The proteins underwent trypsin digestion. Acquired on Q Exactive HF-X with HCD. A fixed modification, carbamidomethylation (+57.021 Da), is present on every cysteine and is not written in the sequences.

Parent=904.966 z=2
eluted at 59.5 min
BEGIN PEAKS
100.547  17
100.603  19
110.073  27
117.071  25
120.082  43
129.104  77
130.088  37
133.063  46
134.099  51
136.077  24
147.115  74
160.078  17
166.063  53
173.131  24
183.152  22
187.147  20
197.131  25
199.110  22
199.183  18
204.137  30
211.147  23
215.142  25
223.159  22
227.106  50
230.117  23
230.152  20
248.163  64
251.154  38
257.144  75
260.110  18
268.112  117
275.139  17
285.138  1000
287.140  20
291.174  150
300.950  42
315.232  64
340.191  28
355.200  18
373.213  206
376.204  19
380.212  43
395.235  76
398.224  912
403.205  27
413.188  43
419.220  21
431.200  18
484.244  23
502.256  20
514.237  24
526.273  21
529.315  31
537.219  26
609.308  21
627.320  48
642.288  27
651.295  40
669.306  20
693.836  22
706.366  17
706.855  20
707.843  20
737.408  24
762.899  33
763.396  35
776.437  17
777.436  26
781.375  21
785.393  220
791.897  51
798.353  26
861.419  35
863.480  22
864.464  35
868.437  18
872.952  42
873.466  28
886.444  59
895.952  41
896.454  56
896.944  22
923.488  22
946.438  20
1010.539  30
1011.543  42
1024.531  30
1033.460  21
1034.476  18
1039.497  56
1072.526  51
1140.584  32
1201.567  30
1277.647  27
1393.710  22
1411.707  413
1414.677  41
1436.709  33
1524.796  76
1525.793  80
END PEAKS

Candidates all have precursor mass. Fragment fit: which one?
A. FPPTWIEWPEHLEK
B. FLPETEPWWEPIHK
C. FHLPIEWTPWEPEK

FHLPIEWTPWEPEK, candidate C.

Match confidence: secure, 99%
Peak labels: imm(H) 110.073, imm(F) 120.082, y1-H2O 129.104, y1-NH3 130.088, y1 147.115, int. LP-CO 183.152, int. TP 199.110, int. LP 211.147, int. HL-CO 223.159, int. EP 227.106, int. HL 251.154, a2 257.144, b2 285.138, int. PIE 340.191, y3-H2O 355.200, y3 373.213, b3-H2O 380.212, b3 398.224, int. PWE 413.188, y4-H2O 484.244, y4 502.256, int. EWTP 514.237, int. PIEW 526.273, int. PIEWT 627.320, b6 737.408, y12++ 762.899, y12++ 13C 763.396, y6 785.393, y7-H2O 868.437, y7 886.444, prec-H2O++ 895.952, prec-NH3++ 896.454, b7 923.488, b8 1024.531, y8 1072.526, y9 1201.567, y11 1411.707, b11 1436.709, y12 1524.796, y12 13C 1525.793